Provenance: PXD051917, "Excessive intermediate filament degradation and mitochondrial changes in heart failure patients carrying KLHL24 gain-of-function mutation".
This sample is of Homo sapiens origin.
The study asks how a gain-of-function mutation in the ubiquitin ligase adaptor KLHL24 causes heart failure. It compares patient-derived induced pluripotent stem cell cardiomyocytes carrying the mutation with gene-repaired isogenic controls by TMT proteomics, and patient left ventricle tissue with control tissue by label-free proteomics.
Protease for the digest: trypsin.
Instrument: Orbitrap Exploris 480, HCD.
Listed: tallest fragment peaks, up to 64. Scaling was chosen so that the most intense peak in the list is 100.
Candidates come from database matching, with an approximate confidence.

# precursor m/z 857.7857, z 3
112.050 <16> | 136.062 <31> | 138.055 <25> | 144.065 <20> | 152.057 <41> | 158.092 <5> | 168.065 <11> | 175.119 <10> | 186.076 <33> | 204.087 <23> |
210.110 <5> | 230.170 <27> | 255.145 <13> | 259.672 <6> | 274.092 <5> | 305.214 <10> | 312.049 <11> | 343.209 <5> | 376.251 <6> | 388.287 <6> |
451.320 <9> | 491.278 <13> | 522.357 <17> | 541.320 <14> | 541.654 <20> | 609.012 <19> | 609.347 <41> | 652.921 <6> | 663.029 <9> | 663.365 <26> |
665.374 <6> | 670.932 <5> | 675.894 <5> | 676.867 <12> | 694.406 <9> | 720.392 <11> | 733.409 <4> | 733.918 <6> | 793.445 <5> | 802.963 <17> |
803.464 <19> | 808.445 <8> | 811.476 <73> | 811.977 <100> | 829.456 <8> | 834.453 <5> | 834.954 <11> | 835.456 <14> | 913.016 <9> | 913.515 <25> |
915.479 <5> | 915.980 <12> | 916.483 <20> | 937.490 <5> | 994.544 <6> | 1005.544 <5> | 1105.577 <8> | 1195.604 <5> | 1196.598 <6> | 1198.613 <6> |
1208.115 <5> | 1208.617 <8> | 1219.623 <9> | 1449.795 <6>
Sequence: [TMTpro]-ADAGK[TMTpro]EGN[Deamidated]NPAENGDAK[TMTpro]
Probability: 85%
Also possible: anything else (prob. 15%)
Modified residues: a TMTpro tag on the N-terminus, a TMTpro tag on K5, deamidation on N8 and a TMTpro tag on K17
Chemical formula: C89[13C]21H178N24[15N]6O39
Matched intensity: 11%
From protein: Non-histone chromosomal protein HMG-17 (HMGN2, P05204)
Protein's organism: Homo sapiens
Observed mass: 2570.335 Da
Stretches of unproven order: A3-N8, P10-A11, G14-D15
Marked peaks: 522.357 is y2, 491.278 is b2, 676.867 is b8 2+, 305.214 is intact tag, 694.406 is y4, 451.320 is y1, 1219.623 is y9, 1105.577 is y8, 808.445 is y5, 376.251 is b1, 937.490 is y6